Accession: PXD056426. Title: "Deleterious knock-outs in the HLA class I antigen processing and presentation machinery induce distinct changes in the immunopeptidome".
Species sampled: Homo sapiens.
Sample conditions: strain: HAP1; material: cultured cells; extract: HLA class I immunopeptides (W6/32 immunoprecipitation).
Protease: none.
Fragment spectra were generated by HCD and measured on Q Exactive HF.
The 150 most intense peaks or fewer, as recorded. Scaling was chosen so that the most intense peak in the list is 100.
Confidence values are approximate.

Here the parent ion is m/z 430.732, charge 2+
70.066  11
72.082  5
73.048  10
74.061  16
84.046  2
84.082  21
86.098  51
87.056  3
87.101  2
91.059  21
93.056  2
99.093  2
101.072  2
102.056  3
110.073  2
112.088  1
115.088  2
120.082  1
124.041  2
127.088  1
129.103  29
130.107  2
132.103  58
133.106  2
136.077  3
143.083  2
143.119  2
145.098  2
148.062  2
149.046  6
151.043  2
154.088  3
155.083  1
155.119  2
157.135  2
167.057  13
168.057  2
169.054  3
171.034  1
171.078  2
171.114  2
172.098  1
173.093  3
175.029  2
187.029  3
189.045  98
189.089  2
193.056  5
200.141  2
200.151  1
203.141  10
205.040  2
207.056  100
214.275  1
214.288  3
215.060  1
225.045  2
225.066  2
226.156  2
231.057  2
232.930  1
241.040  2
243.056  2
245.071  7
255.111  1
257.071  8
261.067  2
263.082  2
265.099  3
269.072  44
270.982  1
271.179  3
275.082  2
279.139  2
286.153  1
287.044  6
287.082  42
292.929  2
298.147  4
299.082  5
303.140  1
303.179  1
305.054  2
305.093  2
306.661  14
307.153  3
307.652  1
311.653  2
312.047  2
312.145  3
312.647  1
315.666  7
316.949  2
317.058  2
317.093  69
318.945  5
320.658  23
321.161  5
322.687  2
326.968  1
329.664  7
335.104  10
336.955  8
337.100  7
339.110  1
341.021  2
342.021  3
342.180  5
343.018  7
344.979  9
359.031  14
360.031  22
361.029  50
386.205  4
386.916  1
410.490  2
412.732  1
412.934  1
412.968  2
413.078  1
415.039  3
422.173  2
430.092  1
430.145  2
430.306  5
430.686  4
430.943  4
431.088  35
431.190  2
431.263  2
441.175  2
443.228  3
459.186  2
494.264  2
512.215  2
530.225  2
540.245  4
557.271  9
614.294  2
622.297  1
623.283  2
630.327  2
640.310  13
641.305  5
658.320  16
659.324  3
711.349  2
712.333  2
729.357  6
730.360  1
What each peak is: y1 at 132.103, y2 at 203.141, b2 at 200.141, b3 at 271.179, b4 at 386.205, b5 at 443.228, b6 at 557.271, b6^2+ at 279.139, b7 at 658.320, b7^2+ at 329.664, b8 at 729.357, b6-17 at 540.245, b7-18 at 640.310, b7-18^2+ at 320.658, b8-18 at 711.349, b8-17 at 712.333, a7 at 630.327, immonium T at 74.061, immonium K-17 at 84.082, immonium L/I at 86.098, immonium N at 87.056, immonium L/I iso1 at 87.101, y1 iso1 at 133.106, b7-18^2+ iso1 at 321.161, b7-18 iso1 at 641.305, b7 iso1 at 659.324, b8 iso1 at 730.360
Putative IDs:
* KAADGNTAL - near certain
Modifications: none
Chemical formula: C35H61N11O14
Intensity explained: 24%
Backbone bonds with an ion: 7 of 8
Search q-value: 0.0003
Protein match: Arf-GAP with SH3 domain, ANK repeat and PH domain-containing protein 3 (ASAP3, Q8TDY4)
Species: Homo sapiens
Neutral mass: 859.449 Da